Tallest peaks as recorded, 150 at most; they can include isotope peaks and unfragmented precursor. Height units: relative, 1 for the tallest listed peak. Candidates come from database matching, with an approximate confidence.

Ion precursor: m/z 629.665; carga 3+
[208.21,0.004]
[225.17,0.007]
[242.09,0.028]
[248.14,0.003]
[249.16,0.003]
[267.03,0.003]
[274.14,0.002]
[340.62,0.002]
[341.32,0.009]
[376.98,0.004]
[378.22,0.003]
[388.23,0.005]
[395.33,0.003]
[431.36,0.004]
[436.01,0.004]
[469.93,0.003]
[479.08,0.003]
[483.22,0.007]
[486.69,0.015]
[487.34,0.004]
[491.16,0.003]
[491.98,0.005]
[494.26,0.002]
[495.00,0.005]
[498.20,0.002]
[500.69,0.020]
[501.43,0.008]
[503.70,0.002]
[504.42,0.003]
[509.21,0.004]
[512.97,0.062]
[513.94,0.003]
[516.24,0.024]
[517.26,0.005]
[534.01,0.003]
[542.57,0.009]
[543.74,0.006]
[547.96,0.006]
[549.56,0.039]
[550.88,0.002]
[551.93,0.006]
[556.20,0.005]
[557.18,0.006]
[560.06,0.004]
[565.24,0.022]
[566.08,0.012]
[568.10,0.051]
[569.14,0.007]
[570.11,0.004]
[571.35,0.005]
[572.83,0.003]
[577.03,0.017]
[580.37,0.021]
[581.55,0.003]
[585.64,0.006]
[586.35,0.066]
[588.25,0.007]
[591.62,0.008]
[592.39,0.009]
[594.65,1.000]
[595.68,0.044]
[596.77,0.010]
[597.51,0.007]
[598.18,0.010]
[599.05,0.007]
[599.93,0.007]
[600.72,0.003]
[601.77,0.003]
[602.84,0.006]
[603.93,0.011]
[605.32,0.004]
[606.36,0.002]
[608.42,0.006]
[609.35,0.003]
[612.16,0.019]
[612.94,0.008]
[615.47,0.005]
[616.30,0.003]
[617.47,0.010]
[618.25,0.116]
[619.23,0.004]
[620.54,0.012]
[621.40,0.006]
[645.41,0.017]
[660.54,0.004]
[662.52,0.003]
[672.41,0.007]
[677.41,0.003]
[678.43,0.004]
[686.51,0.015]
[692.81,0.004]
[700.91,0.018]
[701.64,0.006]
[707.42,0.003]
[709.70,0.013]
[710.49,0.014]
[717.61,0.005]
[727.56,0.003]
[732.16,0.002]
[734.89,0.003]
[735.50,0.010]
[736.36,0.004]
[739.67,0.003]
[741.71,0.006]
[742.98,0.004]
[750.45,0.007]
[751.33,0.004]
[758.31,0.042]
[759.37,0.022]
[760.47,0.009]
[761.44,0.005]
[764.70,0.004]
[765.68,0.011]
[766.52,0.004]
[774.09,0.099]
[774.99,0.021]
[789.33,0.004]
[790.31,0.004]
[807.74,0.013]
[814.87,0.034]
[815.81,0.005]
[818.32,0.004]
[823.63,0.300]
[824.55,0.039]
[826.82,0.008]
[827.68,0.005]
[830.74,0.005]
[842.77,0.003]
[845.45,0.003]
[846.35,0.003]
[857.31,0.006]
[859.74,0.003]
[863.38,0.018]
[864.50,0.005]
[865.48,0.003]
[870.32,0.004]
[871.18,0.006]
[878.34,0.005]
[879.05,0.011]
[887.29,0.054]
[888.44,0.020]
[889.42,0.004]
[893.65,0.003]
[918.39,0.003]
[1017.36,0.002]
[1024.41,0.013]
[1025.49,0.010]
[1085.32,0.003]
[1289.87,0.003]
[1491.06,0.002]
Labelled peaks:
* 516.24 = y4
* 758.31 = y6 +EI
* 512.97 = y8++ +HE
* 774.09 = y12++
* 823.63 = y13++ +V
* 549.56 = y13+++
* 242.09 = b2 +LQ
* 500.69 = b8++
* 565.24 = b9++ +E
* 580.37 = b5-H2O
* 517.26 = y4 M+1
* 581.55 = b5-H2O M+1
* 759.37 = y6 M+1
Interpretation: LQVKEHQHEEIQNVR (secure, 99%)
PTMs: none
Bond coverage: 6 of 14
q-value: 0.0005
Protein's organism: Homo sapiens
Order taken from the database: L1-Q2, K4-Q7, E10-I11, Q12-R15

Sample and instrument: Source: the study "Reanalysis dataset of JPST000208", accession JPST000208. Species sampled: Homo sapiens. Experimental condition: material: cultured cells; health: colorectal cancer; mixed cell lines: SW480 (non-metastatic) and SW620 (metastatic). Digestion: trypsin. Analysis was carried out on LTQ Orbitrap Velos. Fragment masses are of low resolution, good to about 0.5 m/z.